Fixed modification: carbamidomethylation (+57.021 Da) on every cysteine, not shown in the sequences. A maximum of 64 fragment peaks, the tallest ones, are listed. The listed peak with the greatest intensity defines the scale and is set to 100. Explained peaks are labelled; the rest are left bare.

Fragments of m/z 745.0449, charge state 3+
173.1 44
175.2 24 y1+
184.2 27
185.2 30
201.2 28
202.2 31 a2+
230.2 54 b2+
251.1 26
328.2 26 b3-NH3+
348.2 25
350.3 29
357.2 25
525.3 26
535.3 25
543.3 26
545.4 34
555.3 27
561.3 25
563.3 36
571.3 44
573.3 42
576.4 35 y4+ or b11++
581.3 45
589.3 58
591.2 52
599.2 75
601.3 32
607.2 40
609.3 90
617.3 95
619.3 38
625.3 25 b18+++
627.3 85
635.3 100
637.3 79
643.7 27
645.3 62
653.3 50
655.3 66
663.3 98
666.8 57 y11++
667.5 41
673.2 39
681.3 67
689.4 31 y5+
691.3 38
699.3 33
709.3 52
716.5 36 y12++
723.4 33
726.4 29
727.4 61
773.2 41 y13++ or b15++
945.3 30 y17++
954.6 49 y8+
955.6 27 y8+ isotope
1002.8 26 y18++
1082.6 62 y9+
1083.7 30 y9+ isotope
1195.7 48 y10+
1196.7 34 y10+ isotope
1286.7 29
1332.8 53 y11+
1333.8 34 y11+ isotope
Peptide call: NDDGSSILVHLQGAHLTNWR
Reliability: 99%
Also possible: none in contention
Monoisotopic mass: 2232.1036 Da; Bonds covered: 10 of 19; Source protein: glucose-6-phosphate 1-epimerase (Tb04.2L9.540, Q581U5); Organism: Trypanosoma brucei; Observed mass: 2232.113 Da; Order taken from the database: N1-D2, G4-L8, G13-H15, L16-N18

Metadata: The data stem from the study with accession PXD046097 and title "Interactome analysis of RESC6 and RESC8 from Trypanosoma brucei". Taxonomy: Trypanosoma brucei. The study asks how the organizer protein RESC14 shapes protein interactions within the RNA editing substrate binding complex in Trypanosoma brucei mitochondria. RESC6 and RESC8 were TurboID-tagged in a RESC14 RNAi background, biotinylated mitochondrial proteins were pulled down with streptavidin, and the parental 29-13 cells served as the negative control. Experimental condition: strain: procyclic form 29-13; material: mitochondrial extract; extract: streptavidin pulldown of biotinylated proteins; genotype: RESC8-TurboID, RESC14 RNAi. Digested with trypsin. The instrument was Orbitrap Fusion Lumos, and the fragmentation method was HCD. Fragments were measured at unit resolution, so match them within 0.5 m/z.